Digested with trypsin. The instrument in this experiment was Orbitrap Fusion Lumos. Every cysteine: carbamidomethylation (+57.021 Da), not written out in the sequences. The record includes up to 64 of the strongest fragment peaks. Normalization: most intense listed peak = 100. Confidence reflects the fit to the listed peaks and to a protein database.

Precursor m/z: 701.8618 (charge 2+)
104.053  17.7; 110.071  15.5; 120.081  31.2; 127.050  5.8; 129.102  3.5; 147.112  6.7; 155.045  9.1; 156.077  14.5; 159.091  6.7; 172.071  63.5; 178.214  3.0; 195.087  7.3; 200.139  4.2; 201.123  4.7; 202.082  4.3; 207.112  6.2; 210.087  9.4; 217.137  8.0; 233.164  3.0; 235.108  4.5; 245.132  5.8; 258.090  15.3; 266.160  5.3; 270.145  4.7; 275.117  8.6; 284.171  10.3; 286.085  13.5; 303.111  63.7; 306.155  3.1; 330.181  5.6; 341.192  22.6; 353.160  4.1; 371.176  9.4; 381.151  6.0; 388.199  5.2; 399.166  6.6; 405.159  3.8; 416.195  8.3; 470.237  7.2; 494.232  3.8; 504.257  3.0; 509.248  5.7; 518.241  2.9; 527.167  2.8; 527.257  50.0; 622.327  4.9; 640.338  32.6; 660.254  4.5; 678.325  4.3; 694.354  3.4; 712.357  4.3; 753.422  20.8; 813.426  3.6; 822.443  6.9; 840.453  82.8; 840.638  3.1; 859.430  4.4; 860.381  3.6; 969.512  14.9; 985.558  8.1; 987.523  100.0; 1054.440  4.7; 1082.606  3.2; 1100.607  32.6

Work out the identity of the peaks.
147.112 [y1], 284.171 [y2], 341.192 [y3], 470.237 [y4], 527.257 [y5], 640.338 [y6], 753.422 [y7], 840.453 [y8], 987.523 [y9], 1100.607 [y10], 172.071 [b2], 303.111 [b3], 416.195 [b4], 129.102 [y1-18], 266.160 [y2-18], 509.248 [y5-18], 622.327 [y6-18], 822.443 [y8-18], 969.512 [y9-18], 1082.606 [y10-18], 155.045 [b2-17], 286.085 [b3-17], 399.166 [b4-17], 859.430 [b8-17], 275.117 [a3], 388.199 [a4], 195.087 [int(GH)], 201.123 [int(SL)], 207.112 [int(FS-28)], 217.137 [int(ML-28)], 235.108 [int(FS)], 245.132 [int(ML)], 381.151 [int(GEGH)], 104.053 [imm(M)], 110.071 [imm(H)], 120.081 [imm(F)]

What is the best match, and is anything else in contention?
GNMLFSLIGEGHK [almost certain]